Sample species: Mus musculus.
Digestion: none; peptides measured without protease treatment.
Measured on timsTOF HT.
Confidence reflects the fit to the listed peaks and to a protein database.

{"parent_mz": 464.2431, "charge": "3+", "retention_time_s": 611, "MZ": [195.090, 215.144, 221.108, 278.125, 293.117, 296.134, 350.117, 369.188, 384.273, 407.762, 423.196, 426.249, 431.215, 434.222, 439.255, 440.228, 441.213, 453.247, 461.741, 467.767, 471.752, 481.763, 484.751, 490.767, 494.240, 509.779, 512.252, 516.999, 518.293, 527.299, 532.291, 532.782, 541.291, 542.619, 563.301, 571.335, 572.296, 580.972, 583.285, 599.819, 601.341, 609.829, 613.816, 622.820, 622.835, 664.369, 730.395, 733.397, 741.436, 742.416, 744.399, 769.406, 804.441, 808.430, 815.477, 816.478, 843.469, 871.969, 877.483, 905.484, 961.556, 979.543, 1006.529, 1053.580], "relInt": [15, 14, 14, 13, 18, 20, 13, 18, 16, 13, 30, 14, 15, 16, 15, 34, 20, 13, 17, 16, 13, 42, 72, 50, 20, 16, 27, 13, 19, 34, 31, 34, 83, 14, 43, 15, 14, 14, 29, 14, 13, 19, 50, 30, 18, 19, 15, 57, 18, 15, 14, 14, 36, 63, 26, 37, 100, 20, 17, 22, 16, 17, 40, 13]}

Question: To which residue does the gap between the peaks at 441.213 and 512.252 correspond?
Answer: The gap comes to 71.039. The residue that fits is alanine (A), residue mass 71.037.

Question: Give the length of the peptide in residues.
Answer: 13 amino acid residues.

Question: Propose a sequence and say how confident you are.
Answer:
  THTTAASARALYQ 99%

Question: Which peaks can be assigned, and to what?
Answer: 808.430 -> y7, 441.213 -> b4, 221.108 -> b4²⁺, 512.252 -> b5, 583.285 -> b6, 484.751 -> b10²⁺, 541.291 -> b11²⁺, 622.820 -> b12²⁺, 293.117 -> y2-NH3, 423.196 -> b4-H2O, 494.240 -> b5-H2O, 440.228 -> b9-H2O²⁺, 532.291 -> b11-H2O²⁺, 532.782 -> b11-NH3²⁺, 613.816 -> b12-H2O²⁺